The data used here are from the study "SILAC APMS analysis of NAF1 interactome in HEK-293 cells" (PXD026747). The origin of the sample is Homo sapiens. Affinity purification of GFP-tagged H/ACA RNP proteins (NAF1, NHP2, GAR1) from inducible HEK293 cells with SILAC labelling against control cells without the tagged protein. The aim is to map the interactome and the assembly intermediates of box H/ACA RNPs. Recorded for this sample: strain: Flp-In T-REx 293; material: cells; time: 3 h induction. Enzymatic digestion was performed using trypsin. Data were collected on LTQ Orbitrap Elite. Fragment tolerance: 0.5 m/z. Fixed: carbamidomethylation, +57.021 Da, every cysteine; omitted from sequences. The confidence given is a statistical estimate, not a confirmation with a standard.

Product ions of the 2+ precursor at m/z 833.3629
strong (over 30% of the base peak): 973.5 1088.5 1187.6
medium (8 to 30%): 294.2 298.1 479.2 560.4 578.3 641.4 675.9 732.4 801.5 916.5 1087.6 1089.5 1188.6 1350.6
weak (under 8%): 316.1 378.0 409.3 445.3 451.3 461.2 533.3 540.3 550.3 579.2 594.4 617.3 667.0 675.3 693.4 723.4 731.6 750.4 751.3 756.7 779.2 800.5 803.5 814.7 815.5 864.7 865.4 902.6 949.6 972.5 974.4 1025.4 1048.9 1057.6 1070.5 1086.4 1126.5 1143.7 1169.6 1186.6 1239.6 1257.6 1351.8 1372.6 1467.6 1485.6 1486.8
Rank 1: DSLYVDGDCTMDIR[Label:13C(6)]
Certainty: very high
Molecular formula: C61[13C]6H106N18O27S2; Precursor mass error: -0.3 ppm; Bond coverage: 11 of 13; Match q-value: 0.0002; Protein match: Profilin-2 (PFN2, P35080); Species: Homo sapiens; Neutral mass: 1664.711 Da; Order not fixed by the main ion series: D1-L3
Peak assignments:
* 294.2 = y2
* 298.1 = b3-H2O
* 316.1 = b3
* 409.3 = y3
* 451.3 = a4
* 461.2 = b4-H2O
* 479.2 = b4
* 540.3 = y4
* 550.3 = a5
* 560.4 = b5-H2O
* 578.3 = b5
* 579.2 = b5 isotope
* 594.4 = y10++
* 641.4 = y5
* 675.3 = b6-H2O
* 675.9 = y11++
* 693.4 = b6
* 732.4 = b7-H2O or y12++
* 750.4 = b7
* 801.5 = y6
* 865.4 = b8
* 916.5 = y7
* 973.5 = y8
* 974.4 = y8 isotope
* 1025.4 = b9
* 1070.5 = y9-H2O
* 1088.5 = y9
* 1089.5 = y9 isotope
* 1126.5 = b10
* 1169.6 = y10-H2O
* 1187.6 = y10
* 1188.6 = y10 isotope
* 1239.6 = b11-H2O
* 1257.6 = b11
* 1350.6 = y11
* 1351.8 = y11 isotope
* 1372.6 = b12
* 1467.6 = b13-H2O
* 1485.6 = b13
* 1486.8 = b13 isotope